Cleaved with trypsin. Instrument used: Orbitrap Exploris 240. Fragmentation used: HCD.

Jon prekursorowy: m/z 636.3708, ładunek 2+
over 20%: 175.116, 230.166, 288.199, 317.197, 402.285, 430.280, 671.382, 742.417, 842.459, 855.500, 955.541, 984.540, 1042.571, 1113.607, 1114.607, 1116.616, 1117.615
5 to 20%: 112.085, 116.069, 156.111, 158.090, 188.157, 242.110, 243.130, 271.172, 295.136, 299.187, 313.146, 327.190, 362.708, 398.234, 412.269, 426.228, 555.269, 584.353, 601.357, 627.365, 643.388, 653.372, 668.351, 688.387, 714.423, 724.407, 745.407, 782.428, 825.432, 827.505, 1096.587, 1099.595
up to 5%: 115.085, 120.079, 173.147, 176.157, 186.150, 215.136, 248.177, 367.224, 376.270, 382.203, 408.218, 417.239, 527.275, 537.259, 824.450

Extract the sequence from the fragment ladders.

The uncharged mass of the precursor at m/z 636.3708 (2+) is 1270.727 Da.

y ions: C-terminus first, starting mass water plus a proton (19.018):
y1 175.116: +156.098 = R
y2 288.199: +113.083 = L/I
y3 417.239: +129.040 = E
y5 601.357: +184.118 = a gap that could be A + L/I
y6 688.387: +87.030 = S
y7 745.407: +57.020 = G
y8 842.459: +97.052 = P
y9 955.541: +113.082 = L/I
Gap from the last y ion to MH+: 316.19 = S with the terminal +229.16

b ions: N-terminus first, starting mass one proton (1.007):
b1 317.197: +316.190 = S with the terminal +229.16
b2 430.280: +113.083 = L/I
b4 584.353: +154.073 = a gap that could be G + P
b5 671.382: +87.029 = S
b6 742.417: +71.035 = A
b7 855.500: +113.083 = L/I
b8 984.540: +129.040 = E
From: last b ion; to: whole peptide (MH+ - H2O); difference: 269.18 = a gap that could be L/I + R

Result: (tmt)-SLPGSALELR, 1270.745 Da (calculated). The masses do not tell L from I, so that choice is not read from the ladders.

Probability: 99%
Assignments: 175.116 y1, 288.199 y2, 417.239 y3, 601.357 y5, 688.387 y6, 745.407 y7, 842.459 y8, 955.541 y9, 317.197 b1, 430.280 b2, 584.353 b4, 671.382 b5, 742.417 b6, 855.500 b7, 984.540 b8, 158.090 y1-NH3, 271.172 y2-NH3, 824.450 y8-H2O, 825.432 y8-NH3, 412.269 b2-H2O, 653.372 b5-H2O, 724.407 b6-H2O, 402.285 a2, 643.388 a5, 714.423 a6, 827.505 a7, 627.365 precursor-H2O^2, 215.136 internal LE-CO, 242.110 internal PGS, 243.130 internal LE, 313.146 internal PGSA, 426.228 internal PGSAL, 555.269 internal PGSALE, 112.085 imm(R-NH3), 230.166 whole tag